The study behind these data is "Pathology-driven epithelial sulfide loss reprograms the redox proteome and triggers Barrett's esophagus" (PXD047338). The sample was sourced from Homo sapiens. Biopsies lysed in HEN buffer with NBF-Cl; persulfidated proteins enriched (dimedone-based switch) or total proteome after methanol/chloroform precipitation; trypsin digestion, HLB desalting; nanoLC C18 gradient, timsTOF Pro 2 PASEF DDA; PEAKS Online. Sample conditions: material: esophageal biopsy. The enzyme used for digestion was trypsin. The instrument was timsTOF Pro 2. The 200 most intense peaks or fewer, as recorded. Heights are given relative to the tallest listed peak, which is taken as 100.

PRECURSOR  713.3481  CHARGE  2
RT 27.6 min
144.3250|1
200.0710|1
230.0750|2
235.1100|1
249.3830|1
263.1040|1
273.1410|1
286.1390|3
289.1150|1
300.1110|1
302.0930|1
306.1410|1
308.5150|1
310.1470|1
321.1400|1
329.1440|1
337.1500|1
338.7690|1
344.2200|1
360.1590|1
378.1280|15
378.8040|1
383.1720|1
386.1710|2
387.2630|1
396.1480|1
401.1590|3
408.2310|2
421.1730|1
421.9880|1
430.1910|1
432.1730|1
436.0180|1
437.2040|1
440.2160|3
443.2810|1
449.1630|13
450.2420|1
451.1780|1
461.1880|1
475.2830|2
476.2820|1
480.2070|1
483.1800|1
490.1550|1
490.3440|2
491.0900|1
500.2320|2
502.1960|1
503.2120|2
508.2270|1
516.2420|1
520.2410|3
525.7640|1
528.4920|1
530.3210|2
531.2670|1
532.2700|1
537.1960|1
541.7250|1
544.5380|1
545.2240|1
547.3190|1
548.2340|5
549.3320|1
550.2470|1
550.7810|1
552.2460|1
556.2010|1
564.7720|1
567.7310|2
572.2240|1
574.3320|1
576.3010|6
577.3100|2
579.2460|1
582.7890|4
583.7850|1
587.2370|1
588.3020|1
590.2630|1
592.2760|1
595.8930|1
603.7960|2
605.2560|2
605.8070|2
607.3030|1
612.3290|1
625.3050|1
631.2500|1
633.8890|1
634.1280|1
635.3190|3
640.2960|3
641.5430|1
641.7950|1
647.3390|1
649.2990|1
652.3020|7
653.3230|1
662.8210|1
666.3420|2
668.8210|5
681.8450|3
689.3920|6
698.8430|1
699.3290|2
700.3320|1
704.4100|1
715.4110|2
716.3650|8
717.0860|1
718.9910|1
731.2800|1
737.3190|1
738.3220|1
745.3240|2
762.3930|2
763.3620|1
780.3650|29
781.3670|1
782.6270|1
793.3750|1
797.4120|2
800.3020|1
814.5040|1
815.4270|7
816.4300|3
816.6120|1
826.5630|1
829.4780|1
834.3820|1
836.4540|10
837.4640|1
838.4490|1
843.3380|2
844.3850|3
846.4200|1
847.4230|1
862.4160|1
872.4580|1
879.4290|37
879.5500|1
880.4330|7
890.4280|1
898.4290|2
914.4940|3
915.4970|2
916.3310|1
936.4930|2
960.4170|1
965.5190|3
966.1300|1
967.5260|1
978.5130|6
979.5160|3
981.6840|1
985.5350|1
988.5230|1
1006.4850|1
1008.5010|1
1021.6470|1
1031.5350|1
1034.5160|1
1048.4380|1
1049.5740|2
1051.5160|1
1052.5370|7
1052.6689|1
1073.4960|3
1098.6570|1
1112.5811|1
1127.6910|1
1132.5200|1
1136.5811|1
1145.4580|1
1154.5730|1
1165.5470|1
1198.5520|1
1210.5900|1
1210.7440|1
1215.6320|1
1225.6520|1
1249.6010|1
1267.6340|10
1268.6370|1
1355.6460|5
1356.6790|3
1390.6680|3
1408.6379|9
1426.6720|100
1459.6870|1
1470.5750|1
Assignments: y5 576.3010 | y6 +I 689.3920 | y7 +F 836.4540 | y8 +E 965.5190 | y9 +S 1052.5370 | y11 +GT 1210.5900 | y11^2 605.8070 | y12 +G 1267.6340 | b8 737.3190 | y9-18 1034.5160 | y12-18 1249.6010 | y12-18^2 625.3050 | y13-18^2 668.8210 | b7-18 572.2240 | y5+i 577.3100 | b8+i 738.3220 | y7+i 837.4640 | y12+i 1268.6370
Sequence: ASGGTSEFITGKDR
Est. probability: 90%
Alternatives: -
Molecular formula: C59H96N18O23
Theoretical neutral mass: 1424.6896 Da
Explained intensity: 12%
Protein: von Willebrand factor A domain-containing protein 5A (VWA5A, O00534)
Organism: Homo sapiens
Measured neutral mass: 1424.682 Da